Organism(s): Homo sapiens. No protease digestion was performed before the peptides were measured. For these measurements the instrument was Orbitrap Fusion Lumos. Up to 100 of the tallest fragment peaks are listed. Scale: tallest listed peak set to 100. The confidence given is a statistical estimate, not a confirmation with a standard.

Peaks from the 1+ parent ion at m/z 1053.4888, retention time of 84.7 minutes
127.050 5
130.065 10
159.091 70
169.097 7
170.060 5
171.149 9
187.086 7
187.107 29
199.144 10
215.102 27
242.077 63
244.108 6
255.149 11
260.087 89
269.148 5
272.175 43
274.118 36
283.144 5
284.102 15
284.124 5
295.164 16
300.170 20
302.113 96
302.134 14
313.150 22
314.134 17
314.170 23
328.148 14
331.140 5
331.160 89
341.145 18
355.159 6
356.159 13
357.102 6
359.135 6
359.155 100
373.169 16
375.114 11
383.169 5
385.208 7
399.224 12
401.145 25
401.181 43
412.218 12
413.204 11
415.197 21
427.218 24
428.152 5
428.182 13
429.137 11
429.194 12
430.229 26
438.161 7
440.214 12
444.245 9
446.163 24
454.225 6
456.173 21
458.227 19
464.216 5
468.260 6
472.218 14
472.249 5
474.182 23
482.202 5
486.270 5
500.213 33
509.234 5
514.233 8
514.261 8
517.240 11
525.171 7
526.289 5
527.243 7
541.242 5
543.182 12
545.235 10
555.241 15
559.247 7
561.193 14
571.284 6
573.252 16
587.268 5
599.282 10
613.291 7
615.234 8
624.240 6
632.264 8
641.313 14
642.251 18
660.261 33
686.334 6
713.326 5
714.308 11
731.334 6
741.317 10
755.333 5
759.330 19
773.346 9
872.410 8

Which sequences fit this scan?
GSDVVDWLY
Conf.: 0.99

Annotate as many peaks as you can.
295.16 is y2; 260.09 is b3; 359.16 is b4; 458.23 is b5; 573.25 is b6; 759.33 is b7; 872.41 is b8; 341.15 is b4-H2O; 440.21 is b5-H2O; 555.24 is b6-H2O; 741.32 is b7-H2O; 331.16 is a4; 430.23 is a5; 731.33 is a7; 284.12 is int(SDV-H2O); 302.13 is int(SDV); 314.17 is int(DVV); 401.18 is int(VDW); 415.20 is int(DWL); 429.19 is int(DVVD); 514.26 is int(VDWL); 159.09 is imm(W)